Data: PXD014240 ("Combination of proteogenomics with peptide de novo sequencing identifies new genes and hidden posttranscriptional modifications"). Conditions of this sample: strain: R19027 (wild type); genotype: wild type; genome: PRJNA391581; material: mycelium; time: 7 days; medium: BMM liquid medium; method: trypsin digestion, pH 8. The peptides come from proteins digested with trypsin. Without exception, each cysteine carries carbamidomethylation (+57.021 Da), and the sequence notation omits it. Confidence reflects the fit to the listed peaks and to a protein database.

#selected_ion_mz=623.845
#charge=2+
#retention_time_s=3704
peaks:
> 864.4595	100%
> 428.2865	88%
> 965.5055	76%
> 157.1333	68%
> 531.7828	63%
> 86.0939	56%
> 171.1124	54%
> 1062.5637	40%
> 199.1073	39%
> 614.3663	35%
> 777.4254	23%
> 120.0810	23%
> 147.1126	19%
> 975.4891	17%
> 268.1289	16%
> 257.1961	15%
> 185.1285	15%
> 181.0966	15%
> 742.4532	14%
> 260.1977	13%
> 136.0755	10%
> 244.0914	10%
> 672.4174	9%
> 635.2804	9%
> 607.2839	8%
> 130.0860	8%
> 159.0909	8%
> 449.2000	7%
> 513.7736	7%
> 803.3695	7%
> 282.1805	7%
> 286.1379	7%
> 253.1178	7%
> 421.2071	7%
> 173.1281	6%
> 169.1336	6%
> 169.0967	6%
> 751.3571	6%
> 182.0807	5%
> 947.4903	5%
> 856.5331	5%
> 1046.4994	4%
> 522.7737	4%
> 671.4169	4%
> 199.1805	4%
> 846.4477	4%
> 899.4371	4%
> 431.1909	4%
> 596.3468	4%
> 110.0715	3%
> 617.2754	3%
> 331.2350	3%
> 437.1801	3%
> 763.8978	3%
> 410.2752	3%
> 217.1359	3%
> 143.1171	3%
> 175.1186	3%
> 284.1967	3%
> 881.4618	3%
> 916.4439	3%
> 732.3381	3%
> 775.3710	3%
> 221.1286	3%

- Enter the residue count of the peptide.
  11 amino acid residues.

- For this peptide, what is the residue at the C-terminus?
  K (lysine).

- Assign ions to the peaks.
  86.09: imm. L/I
130.09: y1-17
136.08: imm. Y
147.11: y1
157.13: a2
159.09: imm. W
169.10: internal PA
171.11: internal PT-28
181.10: internal PT-18
185.13: b2
199.11: internal PT
260.20: y2
268.13: internal PTS-18
282.18: b3
286.14: internal PTS
331.24: y3
410.28: y4-18
428.29: y4
437.18: internal SYW
449.20: internal PTSY
522.77: y9-18^2
531.78: y9^2
614.37: y5
635.28: internal PTSYW
732.34: internal PTSYWP
777.43: y6
846.45: y7-18
864.46: y7
916.44: b8
947.49: y8-18
965.51: y8
1062.56: y9

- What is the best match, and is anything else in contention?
  AIPTSYWPALK 0.99

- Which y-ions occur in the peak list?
  y1, y2, y3, y4, y5, y6, y7, y8 and y9.

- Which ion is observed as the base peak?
  At m/z 864.4595 the ion is y7, which denotes the last 7 residues (SYWPALK), charge 1+.